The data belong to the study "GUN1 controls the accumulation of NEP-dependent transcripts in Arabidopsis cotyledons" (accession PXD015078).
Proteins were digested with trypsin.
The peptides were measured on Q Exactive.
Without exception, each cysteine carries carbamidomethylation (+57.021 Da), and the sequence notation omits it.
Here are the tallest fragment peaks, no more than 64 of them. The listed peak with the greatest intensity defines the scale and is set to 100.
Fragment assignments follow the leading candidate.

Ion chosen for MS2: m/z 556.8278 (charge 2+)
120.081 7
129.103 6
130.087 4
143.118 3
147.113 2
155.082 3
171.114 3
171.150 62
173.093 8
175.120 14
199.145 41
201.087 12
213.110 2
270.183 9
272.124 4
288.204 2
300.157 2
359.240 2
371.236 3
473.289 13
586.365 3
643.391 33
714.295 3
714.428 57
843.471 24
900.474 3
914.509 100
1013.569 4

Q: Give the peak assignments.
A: 175.120 is y1+ +R, 288.204 is y2+ +I, 359.240 is y3+ +A, 473.289 is y4+ +N, 586.365 is y5+ +I, 643.391 is y6+ +G, 714.428 is y7+ +A, 843.471 is y8+ +E, 914.509 is y9+ +A, 1013.569 is y10+ +V, 199.145 is b2+ +VV, 270.183 is b3+ +A, 171.150 is a2+, 143.118 is VA-CO internal, 171.114 is VA internal, 173.093 is AE-CO internal, 201.087 is AE internal, 272.124 is AEA internal, 300.157 is VAE internal

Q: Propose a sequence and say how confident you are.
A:
- VVAEAGINAIR	99%

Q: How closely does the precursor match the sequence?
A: We calculate m/z 556.8248, so the error is +5.5 ppm.

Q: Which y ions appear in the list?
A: y1, y2, y3, y4, y5, y6, y7, y8, y9 and y10.

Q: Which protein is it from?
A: Bifunctional aspartate aminotransferase and glutamate/aspartate-prephenate aminotransferase (PAT, Q9SIE1), residues 116 to 126; number of other genes with the same peptide: 1.